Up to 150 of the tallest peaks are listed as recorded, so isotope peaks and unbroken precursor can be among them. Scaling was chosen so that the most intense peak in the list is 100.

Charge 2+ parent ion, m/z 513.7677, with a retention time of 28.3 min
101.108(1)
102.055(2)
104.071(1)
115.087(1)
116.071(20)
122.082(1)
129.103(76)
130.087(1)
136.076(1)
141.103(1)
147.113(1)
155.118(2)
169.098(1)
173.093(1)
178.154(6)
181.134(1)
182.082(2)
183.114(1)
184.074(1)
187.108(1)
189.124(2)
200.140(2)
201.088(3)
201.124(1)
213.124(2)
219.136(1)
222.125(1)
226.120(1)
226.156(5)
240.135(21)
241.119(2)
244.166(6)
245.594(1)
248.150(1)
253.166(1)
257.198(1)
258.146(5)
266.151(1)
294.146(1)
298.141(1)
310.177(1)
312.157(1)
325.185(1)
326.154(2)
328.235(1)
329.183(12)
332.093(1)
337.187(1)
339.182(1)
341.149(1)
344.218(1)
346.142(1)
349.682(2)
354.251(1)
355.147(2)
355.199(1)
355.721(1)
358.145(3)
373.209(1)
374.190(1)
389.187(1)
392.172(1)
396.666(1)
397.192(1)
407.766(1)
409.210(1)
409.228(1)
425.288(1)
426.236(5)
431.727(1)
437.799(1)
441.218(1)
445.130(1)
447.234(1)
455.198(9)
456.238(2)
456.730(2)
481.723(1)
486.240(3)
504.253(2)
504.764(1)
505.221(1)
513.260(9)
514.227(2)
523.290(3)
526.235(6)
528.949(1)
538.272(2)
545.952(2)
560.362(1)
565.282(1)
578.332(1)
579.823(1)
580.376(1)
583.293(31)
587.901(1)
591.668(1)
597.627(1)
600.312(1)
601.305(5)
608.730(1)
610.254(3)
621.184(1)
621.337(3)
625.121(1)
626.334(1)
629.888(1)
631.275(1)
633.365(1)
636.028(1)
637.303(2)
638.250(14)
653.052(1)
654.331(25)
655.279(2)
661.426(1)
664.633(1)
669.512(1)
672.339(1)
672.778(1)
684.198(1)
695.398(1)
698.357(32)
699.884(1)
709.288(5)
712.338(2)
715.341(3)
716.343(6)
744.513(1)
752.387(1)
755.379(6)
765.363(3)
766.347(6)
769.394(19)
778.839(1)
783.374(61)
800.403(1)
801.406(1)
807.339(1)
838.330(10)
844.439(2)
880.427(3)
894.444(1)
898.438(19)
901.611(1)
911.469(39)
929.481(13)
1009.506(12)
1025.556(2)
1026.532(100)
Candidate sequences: {"KEAPPMEKP": "99%"}
Formula: C45H75N11O14S
Monoisotopic mass: 1025.5216 Da
Error: -0.7 ppm
Matched intensity: 65%
Cleavages seen: 8 of 8
From protein: Small ribosomal subunit protein uS19 (RPS15, P62841)
Location: 65-73
Taxon: Homo sapiens
Interpreted peaks: y1 (116.071), y2 (244.166), y3 (373.209), y4 (504.253), y5 (601.305), y6 (698.357), y6^2+ (349.682), y7 (769.394), y8 (898.438), b2 (258.146), b3 (329.183), b4 (426.236), b5 (523.290), b6 (654.331), b7 (783.374), b8 (911.469), b8^2+ (456.238), y2-H2O (226.156), y3-H2O (355.199), y4-H2O (486.240), y5-H2O (583.293), y8-H2O (880.427), b2-H2O (240.135), b2-NH3 (241.119), b3-NH3 (312.157), b4-NH3 (409.210), b6-NH3 (637.303), b7-H2O (765.363), b7-NH3 (766.347), b8-NH3 (894.444), b8-H2O^2+ (447.234), a1 (101.108), a6 (626.334), a7 (755.379), precursor-H2O^2+ (504.764), precursor (1026.532), int(AP-CO) (141.103), int(AP) (169.098), int(EA-CO) (173.093), int(EA) (201.088), int(APP) (266.151), int(EAP) (298.141), int(PPM) (326.154), int(PME) (358.145), int(MEK) (389.187), int(APPM) (397.192), int(PPME) (455.198), imm. E (102.055)

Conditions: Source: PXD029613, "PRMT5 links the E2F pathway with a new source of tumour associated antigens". Organism(s): Homo sapiens. Sample conditions: strain: HCT116; material: colon cancer cells. There was no protease digestion in this experiment. The instrument used was Orbitrap Fusion Lumos.